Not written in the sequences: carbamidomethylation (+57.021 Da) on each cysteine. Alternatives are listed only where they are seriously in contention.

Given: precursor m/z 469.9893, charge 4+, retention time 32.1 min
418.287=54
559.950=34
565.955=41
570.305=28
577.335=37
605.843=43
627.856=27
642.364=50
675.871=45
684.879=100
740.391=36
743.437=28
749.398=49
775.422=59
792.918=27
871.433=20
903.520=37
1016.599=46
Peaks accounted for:
775.422 → y7
903.520 → y8 +K
1016.599 → y9 +L
577.335 → y10^2 +H
627.856 → y11^2 +T
684.879 → y12^2 +N
749.398 → y13^2 +E
792.918 → y14^2 +S
675.871 → y12-18^2
740.391 → y13-18^2
Likeliest peptide: YESENTHLKDELLSAK, secure
Modified residues: none
Elemental formula: C81H129N21O30
Monoisotopic mass: 1875.9214 Da
Precursor mass error: +3.5 ppm
Cleavages seen: 8 of 15
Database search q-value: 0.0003
Measured neutral mass: 1875.928 Da

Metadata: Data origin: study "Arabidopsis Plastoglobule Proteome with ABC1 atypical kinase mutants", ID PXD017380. Material from Arabidopsis thaliana was analysed. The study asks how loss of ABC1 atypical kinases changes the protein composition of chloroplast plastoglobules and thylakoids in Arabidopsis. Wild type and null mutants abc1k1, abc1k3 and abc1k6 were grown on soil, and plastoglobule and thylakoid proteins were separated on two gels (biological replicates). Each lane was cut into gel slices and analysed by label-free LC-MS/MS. Sample conditions: strain: Col-0; time: 2.5 weeks growth; medium: soil, 16 hour photoperiod. Protease for the digest: trypsin. Instrument | Q Exactive.